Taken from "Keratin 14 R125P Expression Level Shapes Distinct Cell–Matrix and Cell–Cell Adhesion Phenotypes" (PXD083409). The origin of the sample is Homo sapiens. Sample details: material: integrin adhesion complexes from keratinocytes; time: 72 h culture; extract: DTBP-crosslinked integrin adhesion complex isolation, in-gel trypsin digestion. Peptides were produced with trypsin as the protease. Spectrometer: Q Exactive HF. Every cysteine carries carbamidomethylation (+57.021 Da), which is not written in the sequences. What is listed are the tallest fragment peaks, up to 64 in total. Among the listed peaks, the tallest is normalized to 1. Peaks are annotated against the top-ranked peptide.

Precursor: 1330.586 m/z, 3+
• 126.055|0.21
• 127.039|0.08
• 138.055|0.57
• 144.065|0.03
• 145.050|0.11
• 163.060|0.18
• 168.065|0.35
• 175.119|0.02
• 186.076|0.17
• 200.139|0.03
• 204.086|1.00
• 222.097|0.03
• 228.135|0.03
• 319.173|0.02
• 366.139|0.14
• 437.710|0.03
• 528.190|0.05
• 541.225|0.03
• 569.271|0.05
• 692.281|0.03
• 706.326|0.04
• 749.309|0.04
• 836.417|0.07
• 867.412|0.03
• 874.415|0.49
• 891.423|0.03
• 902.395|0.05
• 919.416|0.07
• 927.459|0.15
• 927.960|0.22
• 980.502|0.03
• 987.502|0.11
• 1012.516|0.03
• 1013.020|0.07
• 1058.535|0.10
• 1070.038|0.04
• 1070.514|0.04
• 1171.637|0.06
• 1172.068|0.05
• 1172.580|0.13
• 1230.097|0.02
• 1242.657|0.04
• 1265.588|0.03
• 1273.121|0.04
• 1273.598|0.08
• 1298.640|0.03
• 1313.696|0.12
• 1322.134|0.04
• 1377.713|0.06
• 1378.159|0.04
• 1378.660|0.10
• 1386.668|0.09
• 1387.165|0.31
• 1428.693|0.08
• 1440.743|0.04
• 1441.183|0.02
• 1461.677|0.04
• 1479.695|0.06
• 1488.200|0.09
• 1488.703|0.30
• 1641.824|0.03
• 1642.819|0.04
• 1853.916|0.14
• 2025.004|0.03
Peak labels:
- HexNAc oxonium, 204.086
- HexNAc fragment oxonium, 138.055
- y8, 874.415
- HexNAc-2H2O oxonium, 168.065
- Y0 2+ M+1, 1387.165
- Y1 2+ M+1, 1488.703
- y18 2+ M+1, 927.960
- HexNAc-H2O oxonium, 186.076
- y18 2+, 927.459
- HexHexNAc oxonium, 366.139
- y18, 1853.916
- y13, 1313.696
- y9, 987.502
- y10, 1058.535
- Y0 2+, 1386.668
- Y1 2+, 1488.200
- y20 2+ M+1, 1013.020
- b9, 919.416
- y23 2+, 1172.068
- y5, 569.271
- b9-NH3, 902.395
- Hex2HexNAc oxonium, 528.190
- y16 M+1, 1642.819
- y12, 1242.657
- b7, 749.309
- y6, 706.326
- y21 2+, 1070.038
- y16, 1641.824
- internal-PDNVD, 541.225
- a2, 200.139
- y20 2+, 1012.516
- b2, 228.135
- HexNAc fragment oxonium, 144.065
- a9, 891.423
- y8 2+, 437.710
- y1, 175.119
- y3, 319.173
Peptide candidates:
* N(HexNAc2Hex5)ISDGFDGIPDNVDAALALPAHSYSGR via the M+1 peak [0.90]
Modifications: an N-glycan of composition HexNAc2Hex5 on N1 | Theoretical neutral mass: 3987.7380 Da | Share of listed intensity explained: 76% | Bonds covered: 15 of 26 | Protein match: Vitronectin (VTN, P04004) | Protein's organism: Homo sapiens | Neutral mass: 3988.736 Da (M+1 peak)